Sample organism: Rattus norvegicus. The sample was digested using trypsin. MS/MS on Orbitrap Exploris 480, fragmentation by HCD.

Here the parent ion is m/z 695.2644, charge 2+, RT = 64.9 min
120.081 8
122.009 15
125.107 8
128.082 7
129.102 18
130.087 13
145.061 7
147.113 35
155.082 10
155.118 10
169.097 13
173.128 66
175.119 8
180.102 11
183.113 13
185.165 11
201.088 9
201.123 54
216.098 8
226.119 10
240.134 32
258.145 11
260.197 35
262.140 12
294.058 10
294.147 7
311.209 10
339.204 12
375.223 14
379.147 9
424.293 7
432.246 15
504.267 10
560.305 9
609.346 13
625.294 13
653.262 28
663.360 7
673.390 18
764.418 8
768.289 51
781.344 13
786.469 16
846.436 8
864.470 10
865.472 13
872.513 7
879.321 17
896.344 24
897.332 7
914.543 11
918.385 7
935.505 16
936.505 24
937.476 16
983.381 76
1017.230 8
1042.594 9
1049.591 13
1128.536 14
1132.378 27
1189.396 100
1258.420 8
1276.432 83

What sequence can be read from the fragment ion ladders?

At charge 2+, a precursor m/z of 695.2644 gives a neutral mass of 1388.514 Da.

y series, C-terminal residue first, counted from water plus a proton (19.018):
y1 147.113: +128.095 = K
y2 260.197: +113.084 = L/I
y3 375.223: +115.026 = D
y4 504.267: +129.044 = E
y5 653.262: +148.995 = C(+45.99)
y6 768.289: +115.027 = D
y7 896.344: +128.055 = Q
y8 983.381: +87.037 = S
y9 1132.378: +148.997 = C(+45.99)
y10 1189.396: +57.018 = G
y11 1276.432: +87.036 = S
Going from the last y ion to the whole peptide (MH+): 113.09 = L/I

b ions: N-terminus first, starting mass one proton (1.007):
b2 201.123: +200.116 = a gap (could be L/I + S, or T + V, in either order)
b3 258.145: +57.022 = G

We match the spectrum to LSGC[Methylthio]SQDC[Methylthio]EDLK, calculated mass 1388.508 Da. The ladders do not distinguish L from I.

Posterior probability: 99%
Marked peaks: {"1189.396": "y10", "1276.432": "y11", "983.381": "y8", "173.128": "a2", "201.123": "b2", "768.289": "y6", "260.197": "y2", "147.113": "y1", "240.134": "b3-H2O", "653.262": "y5", "1132.378": "y9", "896.344": "y7", "129.102": "y1-H2O", "879.321": "y7-NH3", "375.223": "y3", "183.113": "b2-H2O", "130.087": "y1-NH3", "258.145": "b3", "504.267": "y4", "294.058": "int. SGC[Methylthio]", "216.098": "int. SQ", "1258.420": "y11-H2O", "145.061": "int. SG"}